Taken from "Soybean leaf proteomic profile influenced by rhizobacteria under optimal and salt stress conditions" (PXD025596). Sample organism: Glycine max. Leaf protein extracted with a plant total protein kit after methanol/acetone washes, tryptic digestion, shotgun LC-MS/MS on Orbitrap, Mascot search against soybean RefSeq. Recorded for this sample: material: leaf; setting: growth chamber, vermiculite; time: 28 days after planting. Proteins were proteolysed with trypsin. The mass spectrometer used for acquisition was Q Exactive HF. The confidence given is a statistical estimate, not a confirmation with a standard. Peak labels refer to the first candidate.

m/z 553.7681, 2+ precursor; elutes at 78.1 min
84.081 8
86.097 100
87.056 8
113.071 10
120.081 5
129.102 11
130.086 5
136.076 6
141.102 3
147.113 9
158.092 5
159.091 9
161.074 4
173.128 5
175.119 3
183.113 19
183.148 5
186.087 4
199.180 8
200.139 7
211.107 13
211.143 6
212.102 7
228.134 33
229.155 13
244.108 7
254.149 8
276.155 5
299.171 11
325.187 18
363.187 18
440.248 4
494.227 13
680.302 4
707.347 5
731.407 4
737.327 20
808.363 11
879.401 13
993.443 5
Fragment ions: 147.113 y1, 276.155 y2, 363.187 y3, 494.227 y4, 680.302 y5, 737.327 y6, 808.363 y7, 879.401 y8, 993.443 y9, 228.134 b2, 299.171 b3, 129.102 y1-H2O, 130.086 y1-NH3, 211.107 b2-NH3, 200.139 a2, 158.092 int NA-CO, 186.087 int NA, 244.108 int GW, 84.081 immonium K-NH3, 86.097 immonium L/I, 87.056 immonium N, 159.091 immonium W
Best match: LNAAGWMSEK [very strong]
Mods: none; Molecular formula: C48H75N13O15S; Monoisotopic mass: 1105.5226 Da; Precursor error: -0.9 ppm; Share of listed intensity explained: 71%; Organism: Glycine max